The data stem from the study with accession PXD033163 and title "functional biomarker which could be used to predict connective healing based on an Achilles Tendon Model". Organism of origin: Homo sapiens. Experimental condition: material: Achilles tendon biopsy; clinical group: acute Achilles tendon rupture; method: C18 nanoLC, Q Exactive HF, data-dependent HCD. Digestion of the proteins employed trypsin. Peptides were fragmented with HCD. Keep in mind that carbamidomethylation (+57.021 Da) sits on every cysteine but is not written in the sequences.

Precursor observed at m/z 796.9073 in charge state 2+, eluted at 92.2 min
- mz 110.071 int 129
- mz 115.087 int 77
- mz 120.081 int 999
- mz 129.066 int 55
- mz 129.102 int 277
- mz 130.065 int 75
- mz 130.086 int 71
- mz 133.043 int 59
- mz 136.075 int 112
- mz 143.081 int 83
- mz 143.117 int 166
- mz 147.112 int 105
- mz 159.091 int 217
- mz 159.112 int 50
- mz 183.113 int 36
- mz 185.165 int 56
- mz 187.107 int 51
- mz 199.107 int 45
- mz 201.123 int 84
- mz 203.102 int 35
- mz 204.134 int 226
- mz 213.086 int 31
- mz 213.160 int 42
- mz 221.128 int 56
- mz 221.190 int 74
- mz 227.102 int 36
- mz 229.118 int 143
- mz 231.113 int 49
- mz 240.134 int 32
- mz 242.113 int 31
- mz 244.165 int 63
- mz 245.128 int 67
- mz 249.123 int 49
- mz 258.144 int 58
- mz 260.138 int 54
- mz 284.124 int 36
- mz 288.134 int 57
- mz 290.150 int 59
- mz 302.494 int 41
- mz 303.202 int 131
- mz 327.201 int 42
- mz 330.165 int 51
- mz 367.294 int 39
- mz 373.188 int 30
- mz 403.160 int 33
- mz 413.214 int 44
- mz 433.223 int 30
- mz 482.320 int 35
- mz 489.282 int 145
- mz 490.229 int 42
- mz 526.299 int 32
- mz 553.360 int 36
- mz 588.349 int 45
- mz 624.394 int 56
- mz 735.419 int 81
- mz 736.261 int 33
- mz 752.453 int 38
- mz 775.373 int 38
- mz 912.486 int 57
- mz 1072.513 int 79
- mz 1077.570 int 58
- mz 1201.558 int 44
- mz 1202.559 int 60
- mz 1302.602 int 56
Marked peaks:
- 120.081: Imm-F
- 129.102: y1-H2O
- 204.134: y2
- 159.091: Imm-W
- 489.282: y4
- 229.118: b2
- 303.202: y3
- 147.112: y1
- 201.123: a2
- 735.419: y6
- 130.086: y1-NH3
- 1077.570: y9
- 288.134: TW internal
- 260.138: TW-CO internal
- 187.107: y2-NH3
- 330.165: b3
- 588.349: y5
- 490.229: DQVF internal
- 403.160: DTW internal
- 433.223: FVW internal
Ranking: {"LDTWDQVFVWVGK": "confident"}
Mods: none
Elemental formula: C77H109N17O20
Monoisotopic mass: 1591.8035 Da
Share of listed intensity explained: 54%
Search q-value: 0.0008
Residues whose order the peaks leave open: L1-D2, D5-V7